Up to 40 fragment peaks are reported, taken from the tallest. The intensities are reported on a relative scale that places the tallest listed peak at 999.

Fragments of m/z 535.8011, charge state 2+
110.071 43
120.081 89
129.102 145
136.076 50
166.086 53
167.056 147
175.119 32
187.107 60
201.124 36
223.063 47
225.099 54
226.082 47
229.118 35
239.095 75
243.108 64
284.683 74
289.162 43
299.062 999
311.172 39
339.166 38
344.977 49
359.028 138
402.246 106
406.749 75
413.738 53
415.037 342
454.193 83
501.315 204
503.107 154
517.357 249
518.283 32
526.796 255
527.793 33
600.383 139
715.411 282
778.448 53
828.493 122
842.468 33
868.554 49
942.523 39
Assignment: QNIDVVLNR (confidence 99%)
Modified residues: none; Chemical formula: C45H79N15O15; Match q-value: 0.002; From protein: Nuclear RNA export factor 1 (NXF1, Q9UBU9); Position in protein: 241-249
Peak identities:
mz,ion
175.119,y1
289.162,y2
402.246,y3
501.315,y4
600.383,y5
715.411,y6
828.493,y7
243.108,b2
225.099,b2-H2O
226.082,b2-NH3
339.166,b3-NH3
454.193,b4-NH3
526.796,precursor-H2O++

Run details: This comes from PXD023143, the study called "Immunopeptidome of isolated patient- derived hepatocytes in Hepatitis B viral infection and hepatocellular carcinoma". Source species: Homo sapiens. The sample: extract: HLA-I bound peptides (immunoprecipitation). No enzymatic digestion preceded the measurement of these peptides. The fragmentation method was HCD, and the measurements were made on Orbitrap Fusion Lumos.